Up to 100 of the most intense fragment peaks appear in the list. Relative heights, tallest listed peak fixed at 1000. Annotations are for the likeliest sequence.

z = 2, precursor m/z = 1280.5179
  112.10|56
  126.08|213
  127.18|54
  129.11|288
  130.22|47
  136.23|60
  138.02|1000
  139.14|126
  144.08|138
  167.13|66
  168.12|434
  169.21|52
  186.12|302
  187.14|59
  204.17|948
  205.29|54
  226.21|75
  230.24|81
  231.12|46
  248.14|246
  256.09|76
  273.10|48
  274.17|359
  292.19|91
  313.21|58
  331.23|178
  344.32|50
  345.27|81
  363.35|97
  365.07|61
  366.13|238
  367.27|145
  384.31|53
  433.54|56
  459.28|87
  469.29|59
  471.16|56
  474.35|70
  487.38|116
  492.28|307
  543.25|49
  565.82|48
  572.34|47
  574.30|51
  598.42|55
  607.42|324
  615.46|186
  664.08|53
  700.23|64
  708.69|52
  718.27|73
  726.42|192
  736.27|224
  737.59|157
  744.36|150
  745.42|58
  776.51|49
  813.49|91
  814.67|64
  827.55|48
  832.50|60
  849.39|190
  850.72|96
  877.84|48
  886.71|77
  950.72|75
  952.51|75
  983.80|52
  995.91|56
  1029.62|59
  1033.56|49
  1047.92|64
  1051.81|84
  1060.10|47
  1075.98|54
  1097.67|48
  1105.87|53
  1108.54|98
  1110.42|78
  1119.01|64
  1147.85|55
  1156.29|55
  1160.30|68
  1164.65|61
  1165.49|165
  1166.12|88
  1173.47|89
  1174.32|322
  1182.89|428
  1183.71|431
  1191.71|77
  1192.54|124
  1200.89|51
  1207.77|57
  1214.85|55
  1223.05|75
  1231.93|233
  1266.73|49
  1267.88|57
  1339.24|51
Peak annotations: 607.42 (y(5)), 492.28 (y(4)), 129.11 (y(1)-18), 248.14 (y(2)), 1231.93 (precursor-98(2+)), 736.27 (y(6)), 726.42 (b(7)-18), 849.39 (y(7)), 615.46 (b(6)), 331.23 (b(3)), 1165.49 (y(10)), 744.36 (b(7)), 487.38 (b(5)), 363.35 (y(3)), 813.49 (b(8)-98), 459.28 (a(5)), 345.27 (y(3)-18), 230.24 (y(2)-18), 1110.42 (b(10)-17), 718.27 (y(6)-18), 469.29 (b(5)-18), 1029.62 (b(10)-98), 745.42 (b(7) 13C), 313.21 (b(3)-18), 598.42 (b(6)-17), 1033.56 (y(9)-18)
Plausible peptides:
* KSDGVKES(+79.97)SES(+79.97)TNTTIEDEDTK (outside chance)
* KSDGVKESS(+79.97)ES(+79.97)TNTTIEDEDTK (outside chance)
* KSDGVKESSES(+79.97)T(+79.97)NTTIEDEDTK (outside chance)
* KSDGVKES(+79.97)SEST(+79.97)NTTIEDEDTK (outside chance)
The peaks do not settle the modification site.
Neutral mass: 2559.021 Da

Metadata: The sample comes from Homo sapiens. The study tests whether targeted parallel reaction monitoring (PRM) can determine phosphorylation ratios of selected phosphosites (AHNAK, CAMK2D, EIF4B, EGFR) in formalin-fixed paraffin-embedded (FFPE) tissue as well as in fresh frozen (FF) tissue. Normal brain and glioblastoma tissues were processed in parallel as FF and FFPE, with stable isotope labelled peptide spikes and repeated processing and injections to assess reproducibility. The sample: material: fresh frozen brain tissue; clinical group: normal brain. Mass spectrometer: Orbitrap Fusion Lumos. MS2 resolution: low (0.5 m/z tolerance).